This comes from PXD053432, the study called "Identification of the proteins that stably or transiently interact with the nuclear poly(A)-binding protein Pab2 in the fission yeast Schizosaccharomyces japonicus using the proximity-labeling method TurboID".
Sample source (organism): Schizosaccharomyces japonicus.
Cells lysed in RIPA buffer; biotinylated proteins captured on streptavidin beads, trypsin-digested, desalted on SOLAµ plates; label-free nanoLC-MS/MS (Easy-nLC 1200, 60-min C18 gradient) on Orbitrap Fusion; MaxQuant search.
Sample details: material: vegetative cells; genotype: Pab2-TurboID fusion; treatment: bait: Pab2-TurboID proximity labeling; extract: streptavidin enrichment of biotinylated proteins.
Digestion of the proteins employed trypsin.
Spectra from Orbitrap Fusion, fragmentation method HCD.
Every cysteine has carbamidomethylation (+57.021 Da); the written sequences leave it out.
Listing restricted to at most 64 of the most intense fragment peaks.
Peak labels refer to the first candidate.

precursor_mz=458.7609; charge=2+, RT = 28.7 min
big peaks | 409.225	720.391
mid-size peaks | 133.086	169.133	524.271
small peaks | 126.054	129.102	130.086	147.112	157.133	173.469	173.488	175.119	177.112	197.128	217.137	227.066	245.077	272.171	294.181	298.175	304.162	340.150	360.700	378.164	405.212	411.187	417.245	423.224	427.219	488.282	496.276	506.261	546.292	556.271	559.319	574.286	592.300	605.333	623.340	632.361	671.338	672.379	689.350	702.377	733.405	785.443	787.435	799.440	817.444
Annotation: y1-H2O (129.10); y1-NH3 (130.09); y1 (147.11); a2 (169.13); b2 (197.13); b3 (294.18); internal PVT (298.18); y6^2+ (360.70); internal TEF (378.16); y3-H2O (405.21); y7^2+ (409.23); y3 (423.22); internal PVTE (427.22); y4-H2O (506.26); y4 (524.27); internal PVTEF (574.29); b6-H2O (605.33); b6 (623.34); internal PPVTEF (671.34); y6-H2O (702.38); y6 (720.39); y7-H2O (799.44); y7 (817.44)
Top candidate: VPPVTEFK, 99%
Share of listed intensity explained: 71%; Protein's organism: Schizosaccharomyces japonicus; Order not shown by the fragments: none